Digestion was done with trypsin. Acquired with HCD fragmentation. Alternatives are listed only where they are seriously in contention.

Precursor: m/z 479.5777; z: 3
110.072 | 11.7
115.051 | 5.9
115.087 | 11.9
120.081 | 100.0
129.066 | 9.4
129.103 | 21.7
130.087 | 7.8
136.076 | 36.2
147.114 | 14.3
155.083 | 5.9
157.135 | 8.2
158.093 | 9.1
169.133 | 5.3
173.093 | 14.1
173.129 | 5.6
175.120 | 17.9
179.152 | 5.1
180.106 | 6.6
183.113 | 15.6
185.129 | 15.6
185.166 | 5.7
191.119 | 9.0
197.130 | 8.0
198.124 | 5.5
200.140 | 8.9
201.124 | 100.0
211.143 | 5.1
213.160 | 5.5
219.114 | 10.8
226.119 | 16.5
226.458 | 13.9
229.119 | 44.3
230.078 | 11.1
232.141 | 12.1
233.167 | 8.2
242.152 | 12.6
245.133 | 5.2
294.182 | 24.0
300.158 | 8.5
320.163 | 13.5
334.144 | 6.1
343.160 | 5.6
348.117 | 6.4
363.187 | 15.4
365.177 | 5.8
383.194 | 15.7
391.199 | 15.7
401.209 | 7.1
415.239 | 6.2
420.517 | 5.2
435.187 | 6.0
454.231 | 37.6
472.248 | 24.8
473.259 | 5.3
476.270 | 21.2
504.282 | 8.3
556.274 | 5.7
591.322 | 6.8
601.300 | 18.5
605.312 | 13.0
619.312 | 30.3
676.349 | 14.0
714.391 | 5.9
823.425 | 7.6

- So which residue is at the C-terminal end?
  It is arginine (R).

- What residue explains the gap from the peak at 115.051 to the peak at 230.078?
  The gap comes to 115.027. The residue that fits is aspartate (D), residue mass 115.027.

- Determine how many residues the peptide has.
  Peptide length = 14 residues.

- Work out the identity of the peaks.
  175.120 y1; 232.141 y2; 363.187 y3; 476.270 y4; 605.312 y5; 676.349 y6; 823.425 y7; 115.051 b2; 230.078 b3; 343.160 b4; 158.093 y1-17; 320.163 TAF internal; 391.199 TAFA internal; 120.081 imm F

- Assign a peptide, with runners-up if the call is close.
  1. GGDLVTAFAELMGR: 99%

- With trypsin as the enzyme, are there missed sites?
  No, none.

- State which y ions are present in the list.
  y1, y2, y3, y4, y5, y6 and y7.

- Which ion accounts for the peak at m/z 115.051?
  m/z 115.051 is assigned as b2, that is, the first 2 residues (GG), charge 1+.